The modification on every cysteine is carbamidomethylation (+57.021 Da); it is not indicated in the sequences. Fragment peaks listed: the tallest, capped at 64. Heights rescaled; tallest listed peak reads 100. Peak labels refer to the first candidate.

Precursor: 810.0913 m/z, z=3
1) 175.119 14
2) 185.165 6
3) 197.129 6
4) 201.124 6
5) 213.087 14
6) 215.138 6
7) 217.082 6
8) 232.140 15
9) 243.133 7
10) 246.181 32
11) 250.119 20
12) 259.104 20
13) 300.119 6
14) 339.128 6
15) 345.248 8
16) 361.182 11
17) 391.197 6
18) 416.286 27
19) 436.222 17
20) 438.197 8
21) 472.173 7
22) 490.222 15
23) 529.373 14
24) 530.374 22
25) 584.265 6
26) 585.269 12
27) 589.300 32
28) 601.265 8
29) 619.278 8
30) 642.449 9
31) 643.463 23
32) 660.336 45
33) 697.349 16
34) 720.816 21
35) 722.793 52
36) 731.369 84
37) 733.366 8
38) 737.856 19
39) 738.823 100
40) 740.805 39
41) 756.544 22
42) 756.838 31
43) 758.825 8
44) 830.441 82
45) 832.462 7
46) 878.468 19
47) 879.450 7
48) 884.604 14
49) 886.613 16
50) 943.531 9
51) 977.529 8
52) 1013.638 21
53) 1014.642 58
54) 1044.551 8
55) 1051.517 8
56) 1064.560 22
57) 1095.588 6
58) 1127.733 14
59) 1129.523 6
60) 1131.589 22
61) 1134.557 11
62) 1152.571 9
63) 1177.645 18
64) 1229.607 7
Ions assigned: 436.22 (y4); 878.47 (y8); 977.53 (y9 +V); 1064.56 (y10 +S); 1177.65 (y11 +I); 697.35 (b8); 1051.52 (b12); 1152.57 (b13 +T); 1134.56 (b13-H2O)
Top candidate: LGPATEGAPAGETVISVSELISAMK
Match confidence: strong
Theoretical neutral mass: 2427.2567 Da; Mass error: -1.9 ppm; Precursor neutral mass: 2427.252 Da; Order not fixed by the main ion series: L1-A8, P9-E12, S18-I21, S22-K25

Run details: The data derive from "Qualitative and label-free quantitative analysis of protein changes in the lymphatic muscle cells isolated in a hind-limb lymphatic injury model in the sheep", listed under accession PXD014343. Species sampled: Ovis aries. Sample conditions: material: primary lymphatic muscle cells (cultured); medium: DMEM high glucose with 10% fetal bovine serum; pooling: cells pooled from three sheep by leg of origin. Proteins were cut into peptides with trypsin. Spectra were acquired on Q Exactive.